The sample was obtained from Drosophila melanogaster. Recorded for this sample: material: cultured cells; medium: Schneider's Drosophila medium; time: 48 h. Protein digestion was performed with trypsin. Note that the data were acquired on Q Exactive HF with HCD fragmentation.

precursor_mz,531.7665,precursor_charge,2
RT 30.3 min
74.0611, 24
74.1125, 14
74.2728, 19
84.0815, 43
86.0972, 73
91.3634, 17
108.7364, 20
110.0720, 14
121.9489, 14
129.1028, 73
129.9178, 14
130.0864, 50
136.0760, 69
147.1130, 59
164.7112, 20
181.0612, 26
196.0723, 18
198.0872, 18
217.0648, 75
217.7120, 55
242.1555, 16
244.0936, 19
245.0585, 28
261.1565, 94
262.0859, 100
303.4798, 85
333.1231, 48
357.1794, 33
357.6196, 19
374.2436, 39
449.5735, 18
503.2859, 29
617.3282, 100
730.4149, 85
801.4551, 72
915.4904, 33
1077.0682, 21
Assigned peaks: 147.11 = y1 +K | 261.16 = y2 +N | 374.24 = y3 +I | 503.29 = y4 +E | 617.33 = y5 +N | 730.41 = y6 +L | 801.46 = y7 +A | 915.49 = y8 +N | 262.09 = b2 +M[Oxidation]N | 333.12 = b3 +A | 129.10 = y1-H2O | 130.09 = y1-NH3 | 198.09 = b2-CH4SO | 245.06 = b2-NH3 | 244.09 = int(NE) | 357.18 = int(LNE) | 84.08 = imm K-NH3 | 86.10 = imm L/I
Rank 1: M[Oxidation]NALNEINK (confidence 0.99)
Modifications: oxidation on M1
Theoretical neutral mass: 1061.5175 Da
Error: +0.8 ppm
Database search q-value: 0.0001
Species: Drosophila melanogaster